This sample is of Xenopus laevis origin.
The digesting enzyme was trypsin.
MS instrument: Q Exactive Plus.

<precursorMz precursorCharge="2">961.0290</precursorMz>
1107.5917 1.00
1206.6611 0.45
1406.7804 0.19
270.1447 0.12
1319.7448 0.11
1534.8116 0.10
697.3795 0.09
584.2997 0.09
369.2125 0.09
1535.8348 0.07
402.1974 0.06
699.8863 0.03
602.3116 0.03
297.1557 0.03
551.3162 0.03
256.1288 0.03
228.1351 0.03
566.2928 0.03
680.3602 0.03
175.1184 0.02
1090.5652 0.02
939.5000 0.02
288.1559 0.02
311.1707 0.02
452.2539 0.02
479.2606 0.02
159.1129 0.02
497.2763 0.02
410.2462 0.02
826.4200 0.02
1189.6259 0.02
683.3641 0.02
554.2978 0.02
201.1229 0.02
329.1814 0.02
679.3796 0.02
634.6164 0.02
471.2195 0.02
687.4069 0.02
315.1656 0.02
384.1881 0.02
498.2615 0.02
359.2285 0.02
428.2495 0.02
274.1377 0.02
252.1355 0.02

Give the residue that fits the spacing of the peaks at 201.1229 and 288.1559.
The gap equals 87.0330 and corresponds to serine (S), which has a residue mass of 87.0320.

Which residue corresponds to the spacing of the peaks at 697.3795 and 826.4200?
Gap 129.0405: glutamate (E), residue mass 129.0426.

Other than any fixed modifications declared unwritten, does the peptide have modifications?
No, nothing to report.

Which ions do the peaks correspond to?
y(1)+ at 175.1184, y(5)+ at 584.2997, y(6)+ at 697.3795, y(7)+ at 826.4200, y(8)+ at 939.5000, y(10)+ at 1107.5917, y(10)++ at 554.2978, y(11)+ at 1206.6611, y(12)+ at 1319.7448, y(13)+ at 1406.7804, y(14)+ at 1534.8116, b(2)+ at 201.1229, b(3)+ at 288.1559, b(6)+ at 602.3116, y(6)-NH3+ at 680.3602, y(10)-NH3+ at 1090.5652, y(11)-NH3+ at 1189.6259, b(3)-H2O+ at 270.1447, b(4)-H2O+ at 369.2125, b(5)-H2O+ at 497.2763, b(5)-NH3+ at 498.2615, VQ internal at 228.1351, SSV-H2O internal at 256.1288, SSV internal at 274.1377, SVQ-H2O internal at 297.1557, QSI-H2O internal at 311.1707, SVQ internal at 315.1656, QSI internal at 329.1814, SSVQ internal at 402.1974, VQSI internal at 428.2495

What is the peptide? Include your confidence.
ISSVQSIVPALEIANSHR - secure

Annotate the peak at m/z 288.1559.
m/z 288.1559 represents b(3)+, namely the first 3 residues (ISS), charge 1+.

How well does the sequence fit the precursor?
Expected m/z 961.0287; deviation +0.3 ppm.